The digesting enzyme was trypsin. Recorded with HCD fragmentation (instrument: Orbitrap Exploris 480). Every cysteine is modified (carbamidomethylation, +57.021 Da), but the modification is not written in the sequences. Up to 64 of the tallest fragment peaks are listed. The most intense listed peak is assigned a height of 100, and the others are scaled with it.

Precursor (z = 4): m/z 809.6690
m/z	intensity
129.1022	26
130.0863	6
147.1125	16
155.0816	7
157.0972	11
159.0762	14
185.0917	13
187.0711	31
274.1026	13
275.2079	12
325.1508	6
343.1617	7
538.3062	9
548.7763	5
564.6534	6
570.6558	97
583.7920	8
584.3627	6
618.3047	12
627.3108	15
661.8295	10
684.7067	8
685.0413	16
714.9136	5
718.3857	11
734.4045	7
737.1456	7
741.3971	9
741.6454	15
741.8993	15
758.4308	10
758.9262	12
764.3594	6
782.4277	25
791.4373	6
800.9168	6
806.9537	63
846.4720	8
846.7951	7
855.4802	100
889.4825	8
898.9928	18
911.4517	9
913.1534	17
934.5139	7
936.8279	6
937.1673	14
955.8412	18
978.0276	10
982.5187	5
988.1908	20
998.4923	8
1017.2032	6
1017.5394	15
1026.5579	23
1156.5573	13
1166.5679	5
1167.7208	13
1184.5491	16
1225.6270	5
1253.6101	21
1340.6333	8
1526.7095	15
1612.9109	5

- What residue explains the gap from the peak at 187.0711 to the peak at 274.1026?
  The interval measures 87.0315 and matches serine (S), residue mass 87.0320.

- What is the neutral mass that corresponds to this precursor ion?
  Take the m/z, subtract 1.00728, multiply what remains by 4, and you get 3234.647 Da.

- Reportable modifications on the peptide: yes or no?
  No, none.

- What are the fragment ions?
  147.1125 y1 +K
275.2079 y2 +K
1167.7208 y11
584.3627 y11^2
714.9136 y14^2 +SSS
758.4308 y15^2 +S
1612.9109 y16 +P
806.9537 y16^2
538.3062 y16^3
855.4802 y17^2 +P
570.6558 y17^3
898.9928 y18^2 +S
934.5139 y19^2 +A
978.0276 y20^2 +S
1026.5579 y21^2 +P
684.7067 y21^3
889.4825 y26^3
913.1534 y27^3 +A
936.8279 y28^3 +A
955.8412 y29^3 +G
988.1908 y30^3 +P
741.3971 y30^4
1017.2032 y31^3 +S
187.0711 b2 +GE
274.1026 b3 +S
1184.5491 b12
1526.7095 b16
129.1022 y1-18
130.0863 y1-17
159.0762 a2
1156.5573 a12
155.0816 internal PG
157.0972 internal GV
185.0917 internal SP
343.1617 internal PSAS
685.0413 y21^3+i
741.6454 y30^4+i
741.8993 y30^4+2i
758.9262 y15^2+i
937.1673 y28^3+i
1017.5394 y31^3+i

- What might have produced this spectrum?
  {"GESPGAAEERSLPSASPPSSSSPGVERVAAIKK": "very strong"}